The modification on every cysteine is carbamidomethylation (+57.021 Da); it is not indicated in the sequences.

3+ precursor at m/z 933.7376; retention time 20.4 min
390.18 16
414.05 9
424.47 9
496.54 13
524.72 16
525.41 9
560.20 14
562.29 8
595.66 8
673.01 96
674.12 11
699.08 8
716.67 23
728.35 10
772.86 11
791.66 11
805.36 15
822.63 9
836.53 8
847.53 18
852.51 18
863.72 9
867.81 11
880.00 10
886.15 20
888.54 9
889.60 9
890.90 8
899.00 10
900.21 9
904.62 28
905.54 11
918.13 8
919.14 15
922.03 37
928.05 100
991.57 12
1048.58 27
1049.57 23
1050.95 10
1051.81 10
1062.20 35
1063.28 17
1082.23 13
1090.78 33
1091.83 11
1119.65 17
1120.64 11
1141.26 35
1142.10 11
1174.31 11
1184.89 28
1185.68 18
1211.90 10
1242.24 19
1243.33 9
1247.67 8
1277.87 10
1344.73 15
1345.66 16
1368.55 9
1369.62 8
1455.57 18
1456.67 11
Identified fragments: -
Candidate: unknown
Observed mass: 2798.191 Da

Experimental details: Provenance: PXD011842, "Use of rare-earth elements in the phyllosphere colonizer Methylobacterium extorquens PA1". The sample was sourced from Methylorubrum extorquens PA1. Cleaved with trypsin. Fragmentation by HCD; spectra measured on Orbitrap Fusion. Fragment tolerance: 0.5 m/z.